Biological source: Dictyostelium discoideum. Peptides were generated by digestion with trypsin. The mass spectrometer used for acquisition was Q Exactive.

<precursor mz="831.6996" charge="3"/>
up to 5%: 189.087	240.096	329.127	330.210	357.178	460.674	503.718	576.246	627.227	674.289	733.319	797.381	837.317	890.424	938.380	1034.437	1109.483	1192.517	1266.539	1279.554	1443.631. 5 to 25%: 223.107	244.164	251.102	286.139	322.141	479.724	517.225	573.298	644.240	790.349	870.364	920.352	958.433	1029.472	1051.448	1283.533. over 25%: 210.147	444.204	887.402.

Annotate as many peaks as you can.
internal-YS-CO: 223.107
y2: 244.164
internal-YS: 251.102
internal-SYA: 322.141
b3-H2O: 329.127
y8++: 444.204
y9++: 479.724
y5: 573.298
b5: 576.246
internal-PGC[Carbamidomethyl]TNN: 644.240
y6: 733.319
y7: 790.349
b8: 837.317
y8-NH3: 870.364
y8: 887.402
b9-H2O: 920.352
b9: 938.380
y9: 958.433
y10: 1029.472
b10-NH3: 1034.437
b10: 1051.448
y12: 1279.554
b12-H2O: 1283.533

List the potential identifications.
{"VSC[Carbamidomethyl]TQGGM[Oxidation]TIYSYAAPGC[Carbamidomethyl]TNNPK": 0.99}

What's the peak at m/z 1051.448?
The peak at m/z 1051.448 belongs to b10, i.e. the first 10 residues (VSCTQGGMTI), charge 1+.

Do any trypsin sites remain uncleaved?
None present.